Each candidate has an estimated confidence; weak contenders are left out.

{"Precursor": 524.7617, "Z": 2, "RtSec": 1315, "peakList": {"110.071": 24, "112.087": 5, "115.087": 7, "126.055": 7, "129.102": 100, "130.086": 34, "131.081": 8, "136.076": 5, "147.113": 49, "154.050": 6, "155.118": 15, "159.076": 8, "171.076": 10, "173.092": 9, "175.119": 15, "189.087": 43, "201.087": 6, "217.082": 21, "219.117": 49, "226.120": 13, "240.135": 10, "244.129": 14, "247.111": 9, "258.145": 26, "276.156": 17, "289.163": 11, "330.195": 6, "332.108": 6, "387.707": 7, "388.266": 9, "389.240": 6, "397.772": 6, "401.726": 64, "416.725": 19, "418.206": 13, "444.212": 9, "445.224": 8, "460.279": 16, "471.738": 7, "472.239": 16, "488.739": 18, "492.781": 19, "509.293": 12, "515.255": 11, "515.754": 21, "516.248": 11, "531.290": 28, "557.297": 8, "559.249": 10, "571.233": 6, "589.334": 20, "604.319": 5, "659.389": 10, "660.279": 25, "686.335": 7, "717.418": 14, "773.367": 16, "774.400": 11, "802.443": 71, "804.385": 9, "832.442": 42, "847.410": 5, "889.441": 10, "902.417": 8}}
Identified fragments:
  147.113 y1 +K
  276.156 y2 +E
  389.240 y3 +I
  460.279 y4 +A
  717.418 y6 +KE
  832.442 y7 +D
  416.725 y7^2
  217.082 b2 +SE
  332.108 b3 +D
  660.279 b6 +KEA
  773.367 b7 +I
  902.417 b8 +E
  129.102 y1-18
  130.086 y1-17
  258.145 y2-18
  472.239 y8-18^2
  571.233 b5-18
  189.087 a2
  515.754 prec-18^2
  516.248 prec-17^2
  444.212 DKEA internal
Best hit: SEDKEAIEK
Confidence: 0.99
Alternatives: -
Mass error: +0.4 ppm | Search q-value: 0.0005 | Observed mass: 1047.509 Da | Termini: one end was not made by the enzyme

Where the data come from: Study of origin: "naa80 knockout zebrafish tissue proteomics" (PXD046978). The sample analysed here came from Danio rerio. Zebrafish carrying CRISPR knockout alleles of naa80, the actin N-terminal acetyltransferase, were used to test whether Naa80 acetylates actins in vivo. Skeletal muscle, heart and gut from wild-type, heterozygous and homozygous (two allele) adult fish were analysed by shotgun proteomics to read actin N-terminal acetylation status. Sample conditions: material: gut; genotype: wild type. Proteins were subjected to digestion with trypsin. These are HCD spectra acquired on Orbitrap Exploris 480.